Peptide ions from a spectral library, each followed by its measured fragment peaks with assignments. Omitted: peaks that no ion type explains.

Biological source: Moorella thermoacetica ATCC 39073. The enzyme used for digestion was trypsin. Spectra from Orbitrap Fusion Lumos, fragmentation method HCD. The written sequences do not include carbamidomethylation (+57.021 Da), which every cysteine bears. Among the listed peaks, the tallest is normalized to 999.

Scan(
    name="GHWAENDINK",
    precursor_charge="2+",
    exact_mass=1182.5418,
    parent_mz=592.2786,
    peak_list={989.4680: (226, "y8"), 972.4442: (46, "y8-NH3"), 923.4034: (29, "b8"), 810.3152: (145, "b7"), 803.3919: (164, "y7"), 732.3500: (55, "y6"), 695.2853: (33, "b6"), 603.3060: (64, "y5"), 581.2542: (45, "b5"), 489.2671: (44, "y4"), 452.2033: (85, "b4"), 430.1571: (115, "AEND internal"), 387.1671: (28, "WAE internal"), 381.1672: (252, "b3"), 374.2408: (78, "y3"), 359.1198: (52, "END internal"), 343.1619: (36, "NDI internal"), 341.1081: (30, "END-H2O internal"), 324.1457: (27, "HW internal"), 261.1559: (238, "y2"), 258.1223: (39, "WA internal"), 244.1293: (72, "y2-NH3"), 243.1456: (30, "y2-H2O"), 230.1309: (24, "WA-CO internal"), 230.0772: (35, "ND internal"), 201.0876: (31, "AE internal"), 195.0878: (999, "b2"), 177.0775: (33, "b2-H2O"), 167.0929: (316, "a2"), 159.0916: (51, "imm(W)"), 147.1131: (156, "y1"), 130.0867: (115, "y1-NH3"), 129.1025: (266, "y1-H2O"), 110.0716: (235, "imm(H)")}
)
Chance of being right: 99%

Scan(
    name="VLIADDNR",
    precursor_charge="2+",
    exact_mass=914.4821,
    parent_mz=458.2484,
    peak_list={816.4226: (203, "y7"), 703.3378: (999, "y6"), 590.2535: (776, "y5"), 519.2161: (172, "y4"), 404.1881: (196, "y3"), 298.2126: (51, "LIA internal"), 289.1615: (447, "y2"), 272.1351: (55, "y2-NH3"), 213.1600: (347, "b2"), 185.1650: (659, "a2"), 175.1193: (133, "y1")}
)
Chance of being right: 99%

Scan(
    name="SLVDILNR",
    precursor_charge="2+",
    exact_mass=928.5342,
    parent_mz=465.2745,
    peak_list={729.4266: (938, "y6"), 712.4030: (30, "y6-NH3"), 630.3575: (785, "y5"), 613.3309: (42, "y5-NH3"), 515.3300: (433, "y4"), 415.2203: (47, "b4"), 402.2464: (197, "y3"), 328.1877: (40, "LVD internal"), 300.1928: (34, "b3"), 289.1626: (57, "y2"), 272.1349: (54, "y2-NH3"), 227.1752: (27, "IL internal"), 215.1022: (62, "VD internal"), 201.1234: (428, "b2"), 199.1805: (120, "IL-CO internal"), 187.1078: (192, "VD-CO internal"), 175.1197: (159, "y1"), 173.1286: (999, "a2")}
)
Chance of being right: 99%

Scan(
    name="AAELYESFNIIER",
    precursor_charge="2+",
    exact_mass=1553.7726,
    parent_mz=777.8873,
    peak_list={1283.6641: (234, "y10"), 1170.5792: (999, "y9"), 1007.5168: (967, "y8"), 989.5112: (109, "y8-H2O"), 878.4748: (731, "y7"), 791.4388: (256, "y6"), 768.8848: (124, "precursor-H2O++"), 644.3737: (186, "y5"), 417.2456: (126, "y3"), 385.2089: (136, "b4"), 304.1614: (141, "y2"), 293.1137: (69, "YE internal"), 277.1553: (136, "LY internal"), 272.1244: (725, "b3"), 249.1600: (194, "LY-CO internal"), 244.1300: (98, "a3"), 243.1340: (207, "EL internal"), 215.1391: (257, "EL-CO internal"), 201.0872: (113, "AE internal"), 175.1191: (356, "y1"), 143.0817: (516, "b2"), 136.0759: (916, "imm(Y)"), 120.0809: (123, "imm(F)")}
)
Chance of being right: 90%

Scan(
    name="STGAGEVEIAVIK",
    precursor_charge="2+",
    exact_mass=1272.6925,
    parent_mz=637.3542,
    peak_list={1085.6219: (700, "y11"), 957.5623: (999, "y9"), 900.5411: (208, "y8"), 771.4979: (673, "y7"), 672.4276: (546, "y6"), 543.3837: (215, "y5"), 534.3109: (93, "y11-H2O++"), 430.3052: (284, "y4"), 415.1838: (89, "GEVE internal"), 413.2405: (140, "VEIA internal"), 359.2646: (169, "y3"), 317.1456: (141, "b4"), 299.1355: (82, "b4-H2O"), 289.1502: (154, "a4"), 260.1966: (303, "y2"), 246.1088: (286, "b3"), 228.0979: (794, "b3-H2O"), 189.0874: (266, "b2"), 171.0771: (199, "b2-H2O"), 161.0925: (356, "a2"), 147.1130: (221, "y1"), 130.0863: (98, "y1-NH3"), 129.1020: (129, "y1-H2O")}
)
Chance of being right: 99%